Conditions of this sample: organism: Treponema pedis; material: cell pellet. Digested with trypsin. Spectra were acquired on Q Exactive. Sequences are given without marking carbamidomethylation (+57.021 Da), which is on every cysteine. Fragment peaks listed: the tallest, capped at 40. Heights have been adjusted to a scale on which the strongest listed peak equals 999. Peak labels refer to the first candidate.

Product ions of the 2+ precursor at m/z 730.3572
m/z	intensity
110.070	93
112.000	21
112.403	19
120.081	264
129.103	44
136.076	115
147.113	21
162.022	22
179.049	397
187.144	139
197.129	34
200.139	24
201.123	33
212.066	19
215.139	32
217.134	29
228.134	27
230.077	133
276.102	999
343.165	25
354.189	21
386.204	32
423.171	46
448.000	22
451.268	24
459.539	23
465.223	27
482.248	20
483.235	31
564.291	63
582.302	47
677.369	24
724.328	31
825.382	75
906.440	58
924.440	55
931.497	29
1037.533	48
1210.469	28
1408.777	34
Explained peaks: y1 +C 179.049, y2 +P 276.102, y3 +F 423.171, b2 +DN 230.077, b3 +I 343.165, b6 +PFH 724.328, b7 +T 825.382, b8 +V 924.440, b9 +I 1037.533, b2-H2O 212.066, b8-H2O 906.440, internal-NI-CO 200.139, internal-TV 201.123, internal-NI 228.134, internal-HTVI 451.268, internal-PFHT 483.235, internal-PFHTV 582.302, imm. H 110.070, imm. F 120.081
Possible sequences: {"DNIPFHTVIFPC": "secure, 99%"}
Mods: only the fixed ones
Molecular formula: C68H98N16O18S
Precursor mass error: +2.2 ppm
Matched intensity: 75%
Cleavages seen: 8 of 11
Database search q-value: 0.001
Precursor neutral mass: 1458.700 Da
Termini: one end was not made by the enzyme
Order taken from the database: D1-N2, P4-H6